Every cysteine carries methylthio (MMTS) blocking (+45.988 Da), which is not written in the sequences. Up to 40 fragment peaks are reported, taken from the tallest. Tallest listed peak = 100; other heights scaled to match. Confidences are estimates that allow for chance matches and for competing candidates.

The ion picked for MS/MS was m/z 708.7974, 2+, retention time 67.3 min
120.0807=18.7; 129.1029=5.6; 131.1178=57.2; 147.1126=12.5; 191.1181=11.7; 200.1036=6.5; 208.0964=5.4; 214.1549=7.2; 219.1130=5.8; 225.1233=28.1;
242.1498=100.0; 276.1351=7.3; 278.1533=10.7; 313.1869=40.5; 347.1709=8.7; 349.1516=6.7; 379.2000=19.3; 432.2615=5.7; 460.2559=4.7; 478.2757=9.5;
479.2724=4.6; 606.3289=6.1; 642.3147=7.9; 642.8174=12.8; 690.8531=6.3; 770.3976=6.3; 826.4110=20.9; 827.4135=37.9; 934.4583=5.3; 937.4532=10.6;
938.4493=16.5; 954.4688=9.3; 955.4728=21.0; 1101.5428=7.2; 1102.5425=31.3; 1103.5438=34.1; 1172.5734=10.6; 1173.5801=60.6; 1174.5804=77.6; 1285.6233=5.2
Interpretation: AFDCPETEYPAK
Confidence: probable
Other candidates: none in contention
Calculated mass: 1415.5737 Da | Explained intensity: 8% | Species: Rattus norvegicus | Residues the ladder does not order: A1-F2, D3-C4, P5-A11
Marked peaks:
120.0807=18.7 [Imm-F]; 129.1029=5.6 [y1-H2O]; 131.1178=57.2 [unassigned]; 147.1126=12.5 [y1]; 191.1181=11.7 [a2]; 200.1036=6.5 [unassigned]; 208.0964=5.4 [unassigned]; 214.1549=7.2 [unassigned]; 219.1130=5.8 [b2]; 225.1233=28.1 [unassigned];
242.1498=100.0 [unassigned]; 276.1351=7.3 [unassigned]; 278.1533=10.7 [unassigned]; 313.1869=40.5 [unassigned]; 347.1709=8.7 [unassigned]; 349.1516=6.7 [unassigned]; 379.2000=19.3 [unassigned]; 432.2615=5.7 [unassigned]; 460.2559=4.7 [unassigned]; 478.2757=9.5 [unassigned];
479.2724=4.6 [unassigned]; 606.3289=6.1 [unassigned]; 642.3147=7.9 [unassigned]; 642.8174=12.8 [unassigned]; 690.8531=6.3 [unassigned]; 770.3976=6.3 [unassigned]; 826.4110=20.9 [unassigned]; 827.4135=37.9 [unassigned]; 934.4583=5.3 [y8]; 937.4532=10.6 [unassigned];
938.4493=16.5 [unassigned]; 954.4688=9.3 [unassigned]; 955.4728=21.0 [unassigned]; 1101.5428=7.2 [unassigned]; 1102.5425=31.3 [unassigned]; 1103.5438=34.1 [unassigned]; 1172.5734=10.6 [unassigned]; 1173.5801=60.6 [unassigned]; 1174.5804=77.6 [unassigned]; 1285.6233=5.2 [unassigned]
Probable second peptide in the scan: LQAFQGYQVTMK (2+, m/z 707.36): b2 242.1498, y2 278.1533, b3 313.1869, y3 379.2000, b4 460.2559, y5 606.3289, y7 826.4110, y8 954.4688, y9 1101.5428, y10 1172.5734

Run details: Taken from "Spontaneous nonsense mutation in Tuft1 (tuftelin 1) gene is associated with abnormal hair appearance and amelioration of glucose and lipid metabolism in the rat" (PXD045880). This sample is of Rattus norvegicus origin. The sample: strain: BXH6 recombinant inbred; material: liver; genotype: Tuft1 nonsense mutant. Enzyme used for proteolysis: trypsin. Run on Orbitrap Exploris 480, fragmented with HCD.